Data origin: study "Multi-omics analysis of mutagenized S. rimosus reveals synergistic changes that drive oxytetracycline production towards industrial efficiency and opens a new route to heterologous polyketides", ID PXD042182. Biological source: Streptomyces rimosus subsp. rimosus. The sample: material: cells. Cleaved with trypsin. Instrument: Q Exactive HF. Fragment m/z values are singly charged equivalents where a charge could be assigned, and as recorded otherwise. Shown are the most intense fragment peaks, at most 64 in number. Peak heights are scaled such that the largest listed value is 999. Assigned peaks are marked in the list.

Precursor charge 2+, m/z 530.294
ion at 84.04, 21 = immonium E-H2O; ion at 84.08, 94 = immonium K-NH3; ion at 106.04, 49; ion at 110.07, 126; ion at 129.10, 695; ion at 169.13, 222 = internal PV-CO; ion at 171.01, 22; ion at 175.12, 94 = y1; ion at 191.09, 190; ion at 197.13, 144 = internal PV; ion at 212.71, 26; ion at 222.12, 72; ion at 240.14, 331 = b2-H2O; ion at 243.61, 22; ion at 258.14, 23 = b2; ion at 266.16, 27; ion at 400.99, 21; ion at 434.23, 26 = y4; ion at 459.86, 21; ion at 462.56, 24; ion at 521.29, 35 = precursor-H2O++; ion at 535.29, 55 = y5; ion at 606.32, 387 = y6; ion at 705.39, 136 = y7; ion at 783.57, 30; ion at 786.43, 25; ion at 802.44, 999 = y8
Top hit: EKPVATTASR [secure]
Mods: none; Calculated monoisotopic mass: 1058.5720 Da; Intensity explained: 66%; Neutral mass: 1058.573 Da